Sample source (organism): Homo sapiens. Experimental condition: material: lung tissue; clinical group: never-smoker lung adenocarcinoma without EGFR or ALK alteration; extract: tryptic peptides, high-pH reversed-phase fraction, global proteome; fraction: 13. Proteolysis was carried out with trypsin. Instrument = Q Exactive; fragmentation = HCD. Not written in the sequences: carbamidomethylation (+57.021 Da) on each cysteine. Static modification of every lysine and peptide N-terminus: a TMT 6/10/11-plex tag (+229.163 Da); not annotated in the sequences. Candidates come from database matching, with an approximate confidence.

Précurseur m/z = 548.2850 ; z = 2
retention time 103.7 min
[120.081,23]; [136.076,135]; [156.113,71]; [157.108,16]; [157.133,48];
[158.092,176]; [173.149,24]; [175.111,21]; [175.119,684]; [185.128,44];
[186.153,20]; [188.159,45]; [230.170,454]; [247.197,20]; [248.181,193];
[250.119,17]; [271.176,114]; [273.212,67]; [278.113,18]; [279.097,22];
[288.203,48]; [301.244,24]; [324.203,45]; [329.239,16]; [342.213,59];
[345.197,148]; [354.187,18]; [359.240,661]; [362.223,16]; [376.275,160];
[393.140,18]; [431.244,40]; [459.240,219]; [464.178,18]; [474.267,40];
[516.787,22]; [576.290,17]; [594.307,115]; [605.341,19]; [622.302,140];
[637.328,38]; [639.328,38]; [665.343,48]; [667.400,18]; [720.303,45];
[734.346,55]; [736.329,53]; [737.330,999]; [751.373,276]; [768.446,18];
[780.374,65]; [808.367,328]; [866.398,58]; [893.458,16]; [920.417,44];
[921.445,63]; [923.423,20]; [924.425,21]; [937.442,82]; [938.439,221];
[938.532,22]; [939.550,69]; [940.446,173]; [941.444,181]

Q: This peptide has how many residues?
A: 7 residues in total.

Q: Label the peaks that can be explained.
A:
- 136.08: imm. Y
- 157.11: y1-H2O
- 157.13: AL-CO internal
- 158.09: y1-NH3
- 175.12: y1
- 185.13: AL internal
- 230.17: whole tag
- 250.12: NY-CO internal
- 271.18: y2-NH3
- 278.11: NY internal
- 279.10: YD internal
- 288.20: y2
- 342.21: y3-NH3
- 345.20: b1
- 359.24: y3
- 393.14: NYD internal
- 431.24: a2
- 459.24: b2
- 464.18: NYDA internal
- 474.27: y4
- 594.31: a3
- 622.30: b3
- 637.33: y5
- 720.30: b4-NH3
- 734.35: y6-NH3
- 737.33: b4
- 751.37: y6
- 780.37: a5
- 808.37: b5
- 893.46: a6
- 921.45: b6

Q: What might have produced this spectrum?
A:
  DNYDALR	near certain

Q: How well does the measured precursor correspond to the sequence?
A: By calculation the m/z is 548.2852, which means an error of -0.4 ppm.

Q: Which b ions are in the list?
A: b1, b2, b3, b4, b5 and b6.

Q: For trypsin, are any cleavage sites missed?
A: None.

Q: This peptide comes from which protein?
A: Inactive ubiquitin thioesterase OTULINL (OTULINL, Q9NUU6), residues 136 to 142.